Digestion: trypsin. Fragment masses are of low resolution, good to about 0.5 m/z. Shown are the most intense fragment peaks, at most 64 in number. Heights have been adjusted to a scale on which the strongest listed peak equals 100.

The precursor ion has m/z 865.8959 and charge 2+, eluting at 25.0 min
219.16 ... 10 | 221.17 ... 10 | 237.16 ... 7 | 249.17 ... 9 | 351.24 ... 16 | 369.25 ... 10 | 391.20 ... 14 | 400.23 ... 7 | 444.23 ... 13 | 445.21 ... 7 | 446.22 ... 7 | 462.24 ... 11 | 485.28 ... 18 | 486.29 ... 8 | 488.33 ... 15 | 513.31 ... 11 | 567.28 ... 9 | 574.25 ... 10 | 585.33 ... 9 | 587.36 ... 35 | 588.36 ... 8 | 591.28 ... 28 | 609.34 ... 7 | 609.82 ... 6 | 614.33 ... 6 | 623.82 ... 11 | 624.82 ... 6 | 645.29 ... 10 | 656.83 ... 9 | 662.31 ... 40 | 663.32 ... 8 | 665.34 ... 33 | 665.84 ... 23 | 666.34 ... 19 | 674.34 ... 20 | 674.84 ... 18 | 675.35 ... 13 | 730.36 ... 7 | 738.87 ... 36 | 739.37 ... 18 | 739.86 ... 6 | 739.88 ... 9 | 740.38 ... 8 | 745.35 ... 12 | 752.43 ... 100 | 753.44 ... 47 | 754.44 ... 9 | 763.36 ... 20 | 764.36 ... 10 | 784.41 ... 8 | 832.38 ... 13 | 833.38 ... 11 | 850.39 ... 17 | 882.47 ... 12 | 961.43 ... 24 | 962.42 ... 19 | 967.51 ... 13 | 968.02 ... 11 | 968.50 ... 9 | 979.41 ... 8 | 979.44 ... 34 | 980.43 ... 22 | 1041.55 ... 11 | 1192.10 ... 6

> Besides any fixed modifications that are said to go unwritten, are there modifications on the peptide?
No modifications to list.

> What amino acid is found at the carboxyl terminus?
Phenylalanine, F.

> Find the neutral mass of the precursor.
The value is 1729.777 Da, the product of (m/z − 1.00728) and 2.

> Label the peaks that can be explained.
  237.16 y2 +AF
  485.28 y4 +TF
  752.43 y7 +PGL
  968.50 y9 +SE
  391.20 b3 +QDF
  462.24 b4 +A
  591.28 b5 +E
  662.31 b6 +A
  763.36 b7 +T
  850.39 b8 +S
  979.44 b9 +E
  219.16 y2-H2O
  444.23 b4-H2O
  574.25 b5-NH3
  645.29 b6-NH3
  745.35 b7-H2O
  832.38 b8-H2O
  961.43 b9-H2O
  663.32 b6 13C
  753.44 y7 13C
  764.36 b7 13C
  980.43 b9 13C

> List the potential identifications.
QDFAEATSEPGLTFAF
Match confidence: very strong
Alternatives: none

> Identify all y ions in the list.
y2, y4, y7 and y9.

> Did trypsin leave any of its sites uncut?
Missed sites: 0.

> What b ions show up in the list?
b3, b4, b5, b6, b7, b8 and b9.

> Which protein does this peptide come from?
Saccharopepsin (PEP4, P07267), residues 176 to 191.